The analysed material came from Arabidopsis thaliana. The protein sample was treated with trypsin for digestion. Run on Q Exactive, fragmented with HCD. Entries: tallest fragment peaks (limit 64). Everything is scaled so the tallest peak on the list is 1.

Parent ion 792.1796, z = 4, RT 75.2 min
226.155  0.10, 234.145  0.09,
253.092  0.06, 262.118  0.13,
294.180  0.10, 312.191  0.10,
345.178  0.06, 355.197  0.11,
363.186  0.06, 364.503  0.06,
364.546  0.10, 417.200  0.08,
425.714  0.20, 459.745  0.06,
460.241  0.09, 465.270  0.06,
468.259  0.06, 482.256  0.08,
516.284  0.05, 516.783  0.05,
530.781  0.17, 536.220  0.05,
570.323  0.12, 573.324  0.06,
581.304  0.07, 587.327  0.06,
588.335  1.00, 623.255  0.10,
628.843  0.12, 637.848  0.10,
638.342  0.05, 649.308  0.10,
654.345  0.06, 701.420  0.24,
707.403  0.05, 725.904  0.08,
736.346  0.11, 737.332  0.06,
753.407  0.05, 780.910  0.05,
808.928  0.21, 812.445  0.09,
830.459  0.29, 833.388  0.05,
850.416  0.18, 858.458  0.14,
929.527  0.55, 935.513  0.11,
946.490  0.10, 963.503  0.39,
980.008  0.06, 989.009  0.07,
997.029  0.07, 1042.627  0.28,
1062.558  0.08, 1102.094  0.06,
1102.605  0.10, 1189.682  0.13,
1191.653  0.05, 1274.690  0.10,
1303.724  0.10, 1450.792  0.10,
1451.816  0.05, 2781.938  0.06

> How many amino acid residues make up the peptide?
Residues: 28.

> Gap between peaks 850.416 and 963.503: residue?
Spacing 113.087 -> leucine or isoleucine (L/I), residue mass 113.084.

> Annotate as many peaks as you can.
internal PK	226.155
y2	234.145
internal HD	253.092
internal FN	262.118
internal PLT-H2O	294.180
internal PLT	312.191
y3-H2O	345.178
internal PKE	355.197
y3	363.186
b7-NH3(2+)	417.200
b7(2+)	425.714
y8(2+)	465.270
b8(2+)	482.256
b9(2+)	530.781
y5-H2O	570.323
b5-NH3	581.304
b10(2+)	587.327
y5	588.335
b11-H2O(2+)	628.843
b11(2+)	637.848
internal PWHDI	649.308
y6	701.420
y12(2+)	725.904
b15(2+)	808.928
y7-H2O	812.445
y7	830.459
b7-NH3	833.388
b7	850.416
b16(2+)	858.458
y8	929.527
a8	935.513
b8-NH3	946.490
b8	963.503
b18-H2O(2+)	980.008
b18(2+)	989.009
y18(2+)	997.029
y9	1042.627
b19(2+)	1062.558
y20(2+)	1102.094
y10	1189.682
b11	1274.690
y11	1303.724
y12	1450.792

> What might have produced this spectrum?
* KVSPWHDIPLTLGDGVFNFIVEIPKESK, probability 99%

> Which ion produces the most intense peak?
What appears at m/z 588.335 is y5, namely the last 5 residues (PKESK), charge 1+.